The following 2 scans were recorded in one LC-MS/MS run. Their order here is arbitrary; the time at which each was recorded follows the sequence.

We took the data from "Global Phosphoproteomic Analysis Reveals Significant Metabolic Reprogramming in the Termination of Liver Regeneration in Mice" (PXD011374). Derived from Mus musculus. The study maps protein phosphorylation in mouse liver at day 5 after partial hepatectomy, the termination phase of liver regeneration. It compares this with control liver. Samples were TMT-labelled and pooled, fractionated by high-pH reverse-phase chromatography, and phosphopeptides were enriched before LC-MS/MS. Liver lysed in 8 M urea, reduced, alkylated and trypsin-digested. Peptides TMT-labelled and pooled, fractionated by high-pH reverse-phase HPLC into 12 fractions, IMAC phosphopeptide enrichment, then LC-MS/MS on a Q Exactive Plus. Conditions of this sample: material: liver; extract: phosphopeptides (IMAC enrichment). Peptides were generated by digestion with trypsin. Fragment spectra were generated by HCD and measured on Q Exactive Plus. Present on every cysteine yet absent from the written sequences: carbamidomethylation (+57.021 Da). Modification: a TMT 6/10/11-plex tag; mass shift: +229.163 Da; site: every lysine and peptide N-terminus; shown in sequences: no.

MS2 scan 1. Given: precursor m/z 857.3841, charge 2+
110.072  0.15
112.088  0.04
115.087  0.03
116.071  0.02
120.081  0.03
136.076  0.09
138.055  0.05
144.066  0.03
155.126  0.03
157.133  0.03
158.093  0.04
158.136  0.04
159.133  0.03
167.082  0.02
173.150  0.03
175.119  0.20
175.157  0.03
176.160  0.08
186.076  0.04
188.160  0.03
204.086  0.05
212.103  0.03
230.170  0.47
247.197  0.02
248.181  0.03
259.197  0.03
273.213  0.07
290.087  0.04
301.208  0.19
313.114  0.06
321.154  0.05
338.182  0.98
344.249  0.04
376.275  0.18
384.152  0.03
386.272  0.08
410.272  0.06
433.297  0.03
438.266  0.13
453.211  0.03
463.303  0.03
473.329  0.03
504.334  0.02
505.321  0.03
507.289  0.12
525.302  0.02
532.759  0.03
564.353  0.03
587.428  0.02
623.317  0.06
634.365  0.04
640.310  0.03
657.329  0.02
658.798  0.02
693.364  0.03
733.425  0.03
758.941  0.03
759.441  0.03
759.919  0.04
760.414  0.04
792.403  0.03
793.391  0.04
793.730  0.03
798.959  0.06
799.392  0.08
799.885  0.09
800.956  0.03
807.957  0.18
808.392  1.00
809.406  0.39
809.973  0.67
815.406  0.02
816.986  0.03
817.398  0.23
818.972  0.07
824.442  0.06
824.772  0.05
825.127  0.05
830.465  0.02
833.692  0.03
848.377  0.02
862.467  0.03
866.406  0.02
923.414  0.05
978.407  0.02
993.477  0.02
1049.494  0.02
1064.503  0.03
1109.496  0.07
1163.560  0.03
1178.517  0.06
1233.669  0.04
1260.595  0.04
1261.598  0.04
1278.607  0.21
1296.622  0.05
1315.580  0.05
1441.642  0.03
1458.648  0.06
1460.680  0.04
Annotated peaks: 110.072 [immonium H] | 112.088 [immonium R-NH3] | 136.076 [immonium Y] | 158.093 [y1-NH3] | 175.119 [y1] | 230.170 [cleaved tag] | 273.213 [a1] | 301.208 [b1] | 321.154 [y2-NH3] | 338.182 [y2] | 410.272 [a2] | 438.266 [b2] | 453.211 [y3] | 507.289 [b3-H3PO4] | 532.759 [b8-H3PO4++] | 623.317 [y5] | 693.364 [b4-H3PO4] | 808.392 [prec-H3PO4++] | 848.377 [b5] | 866.406 [y7] | 923.414 [y8] | 993.477 [b7-H3PO4] | 1064.503 [b8-H3PO4] | 1109.496 [y9] | 1178.517 [y10-H3PO4] | 1278.607 [b10-H3PO4] | 1315.580 [y11-H3PO4]
Best candidate: AHS(ph)WGNEAVDYR
How sure: very high, 99%
Next best: none
tR = 39.7 min

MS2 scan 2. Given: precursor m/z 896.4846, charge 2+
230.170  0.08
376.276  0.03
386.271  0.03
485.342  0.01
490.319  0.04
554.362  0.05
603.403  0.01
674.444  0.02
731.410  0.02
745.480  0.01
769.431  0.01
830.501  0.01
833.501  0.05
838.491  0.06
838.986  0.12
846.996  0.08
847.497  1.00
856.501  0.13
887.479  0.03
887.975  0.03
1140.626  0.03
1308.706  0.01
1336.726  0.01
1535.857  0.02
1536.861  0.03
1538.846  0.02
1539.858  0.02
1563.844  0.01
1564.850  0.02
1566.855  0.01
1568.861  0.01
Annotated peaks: 230.170 [cleaved tag] | 376.276 [y1] | 386.271 [b1] | 485.342 [b2] | 490.319 [y2] | 554.362 [b3-H3PO4] | 603.403 [y3] | 674.444 [y4] | 745.480 [y5] | 847.497 [prec-H3PO4++] | 887.479 [prec-H2O++] | 887.975 [prec-NH3++] | 1140.626 [y10] | 1308.706 [y12-H3PO4]
Best candidate: RVS(ph)GSGGHAAINK
How sure: high, 95%
Next best: none
tR = 27.1 min